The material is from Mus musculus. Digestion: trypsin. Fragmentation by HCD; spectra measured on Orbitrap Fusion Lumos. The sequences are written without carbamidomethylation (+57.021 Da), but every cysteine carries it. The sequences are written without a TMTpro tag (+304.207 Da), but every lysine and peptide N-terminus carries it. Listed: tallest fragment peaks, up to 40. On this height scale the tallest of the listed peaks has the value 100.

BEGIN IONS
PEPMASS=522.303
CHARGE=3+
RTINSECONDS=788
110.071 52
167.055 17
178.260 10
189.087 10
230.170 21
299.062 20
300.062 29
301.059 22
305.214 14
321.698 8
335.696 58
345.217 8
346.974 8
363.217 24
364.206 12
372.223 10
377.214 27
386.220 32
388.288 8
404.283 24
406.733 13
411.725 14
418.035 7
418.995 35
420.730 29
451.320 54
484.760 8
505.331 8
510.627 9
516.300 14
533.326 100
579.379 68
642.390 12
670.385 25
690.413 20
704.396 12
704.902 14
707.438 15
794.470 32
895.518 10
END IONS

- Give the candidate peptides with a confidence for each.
  VEHTSQGAK - near certain, 99%

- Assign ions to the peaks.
  110.071 imm(H), 189.087 internal TS, 305.214 cleaved tag, 335.696 b3++, 377.214 b4-H2O++, 386.220 b4++, 404.283 b1, 420.730 b5-H2O++, 451.320 y1, 484.760 b6-H2O++, 505.331 a2, 516.300 precursor-H2O+++, 533.326 b2, 579.379 y3, 642.390 a3, 670.385 b3, 690.413 y4-NH3, 707.438 y4, 794.470 y5, 895.518 y6